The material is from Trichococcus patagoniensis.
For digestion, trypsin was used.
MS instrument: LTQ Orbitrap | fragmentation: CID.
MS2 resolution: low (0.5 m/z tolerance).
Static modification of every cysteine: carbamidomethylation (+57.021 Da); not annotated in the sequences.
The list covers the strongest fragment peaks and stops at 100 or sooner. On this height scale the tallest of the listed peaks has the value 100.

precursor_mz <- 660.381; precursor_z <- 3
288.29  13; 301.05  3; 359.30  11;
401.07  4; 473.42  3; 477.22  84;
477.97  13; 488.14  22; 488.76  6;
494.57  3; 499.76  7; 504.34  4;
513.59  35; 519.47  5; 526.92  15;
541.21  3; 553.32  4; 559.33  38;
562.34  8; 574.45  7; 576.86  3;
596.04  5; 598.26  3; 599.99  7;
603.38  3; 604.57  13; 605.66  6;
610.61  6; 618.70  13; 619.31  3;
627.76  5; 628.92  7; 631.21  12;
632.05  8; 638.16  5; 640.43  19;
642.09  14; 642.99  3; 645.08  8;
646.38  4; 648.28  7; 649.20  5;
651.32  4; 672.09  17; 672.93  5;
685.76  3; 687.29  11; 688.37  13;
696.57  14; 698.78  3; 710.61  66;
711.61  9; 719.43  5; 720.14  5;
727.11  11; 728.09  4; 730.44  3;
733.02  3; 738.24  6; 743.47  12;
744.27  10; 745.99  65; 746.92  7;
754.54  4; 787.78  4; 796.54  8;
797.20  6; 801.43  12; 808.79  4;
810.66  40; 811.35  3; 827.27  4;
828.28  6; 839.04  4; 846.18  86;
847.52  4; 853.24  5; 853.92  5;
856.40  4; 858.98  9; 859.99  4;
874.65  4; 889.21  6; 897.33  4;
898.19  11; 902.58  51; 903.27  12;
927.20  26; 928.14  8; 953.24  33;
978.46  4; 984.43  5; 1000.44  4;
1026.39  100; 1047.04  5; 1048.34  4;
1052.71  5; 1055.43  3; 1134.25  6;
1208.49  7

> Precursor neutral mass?
Multiplying (m/z − 1.00728) by 3 gives a neutral mass of 1978.121 Da.

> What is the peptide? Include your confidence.
AKVVEAEAEVPLALAEALR
Posterior probability: 99%
Other candidates: nothing close

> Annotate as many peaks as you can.
288.29 = y2 | 359.30 = y3 | 477.22 = y9++ | 488.14 = y4 | 513.59 = b10++ | 526.92 = y10++ | 541.21 = y5-H2O | 559.33 = y5 | 598.26 = b6 | 618.70 = b12++ | 672.09 = y6 | 672.93 = y6 M+1 | 710.61 = b14++ | 727.11 = y14++ or b7 | 743.47 = y7 | 745.99 = b15++ | 810.66 = b16++ | 846.18 = b17++ | 856.40 = y8 | 902.58 = b18++ | 927.20 = b9 | 928.14 = b9 M+1 | 953.24 = y9 | 1026.39 = b10

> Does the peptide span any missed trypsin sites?
1: after K2.

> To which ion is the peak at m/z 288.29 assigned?
At m/z 288.29: y2, corresponding to the last 2 residues (LR), charge 1+.

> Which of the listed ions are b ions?
b6, b9, b10, b12, b14, b15, b16, b17 and b18.

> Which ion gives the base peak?
m/z 1026.39 is labelled b10, which refers to the first 10 residues (AKVVEAEAEV), charge 1+.